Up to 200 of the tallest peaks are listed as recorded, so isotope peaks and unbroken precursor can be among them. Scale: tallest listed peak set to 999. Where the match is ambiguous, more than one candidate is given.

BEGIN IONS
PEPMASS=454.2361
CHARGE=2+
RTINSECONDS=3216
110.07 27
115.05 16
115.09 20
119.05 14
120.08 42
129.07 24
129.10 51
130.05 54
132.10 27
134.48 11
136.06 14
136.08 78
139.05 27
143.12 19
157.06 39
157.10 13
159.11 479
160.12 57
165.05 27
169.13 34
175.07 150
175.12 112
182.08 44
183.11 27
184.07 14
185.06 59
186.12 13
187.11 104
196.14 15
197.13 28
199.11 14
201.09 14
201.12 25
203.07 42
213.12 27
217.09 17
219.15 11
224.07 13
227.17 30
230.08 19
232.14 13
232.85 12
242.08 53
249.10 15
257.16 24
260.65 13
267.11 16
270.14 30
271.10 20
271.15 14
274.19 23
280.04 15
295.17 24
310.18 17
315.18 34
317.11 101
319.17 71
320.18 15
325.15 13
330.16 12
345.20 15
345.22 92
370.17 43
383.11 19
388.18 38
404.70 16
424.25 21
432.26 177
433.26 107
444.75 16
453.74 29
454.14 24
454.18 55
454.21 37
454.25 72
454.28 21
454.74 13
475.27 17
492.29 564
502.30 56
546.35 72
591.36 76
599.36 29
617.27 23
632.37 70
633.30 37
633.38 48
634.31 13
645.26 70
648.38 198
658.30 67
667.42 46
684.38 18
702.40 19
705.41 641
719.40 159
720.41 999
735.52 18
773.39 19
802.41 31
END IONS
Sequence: DSGGVFAVR
ID confidence: very strong
Competing matches: none found
Modifications: none
Chemical formula: C39H62N12O13
Monoisotopic mass: 906.4559 Da
Intensity explained: 34%
Backbone bonds with an ion: 7 of 8
Protein: Complement C1r subcomponent (C1R, P00736)
Location: 653-661
Protein's organism: Homo sapiens
Precursor neutral mass: 906.458 Da
Fragment matches: 705.41 = y7, 492.29 = y4, 648.38 = y6, 175.07 = a2, 175.12 = y1, 317.11 = b4, 345.22 = y3, 591.36 = y5, 185.06 = b2-H2O, 242.08 = b3-H2O, 203.07 = b2, 120.08 = F immonium, 257.16 = y2-NH3, 274.19 = y2, 475.27 = y4-NH3
Apparently also in the isolation window: SVSSLISGR (2+, m/z 453.26): 187.11 = b2, 232.14 = y2, 319.17 = y3, 432.26 = y4, 632.37 = y6, 719.40 = y7

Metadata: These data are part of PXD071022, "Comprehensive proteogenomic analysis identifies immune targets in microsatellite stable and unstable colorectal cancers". The sample under study is from Homo sapiens. Conditions of this sample: material: primary tumor tissue (colon); clinical group: colorectal adenocarcinoma; extract: HLA class I peptides (W6/32 immunoprecipitation). Proteolytic digestion was not part of the sample preparation. The instrument used was Orbitrap Ascend.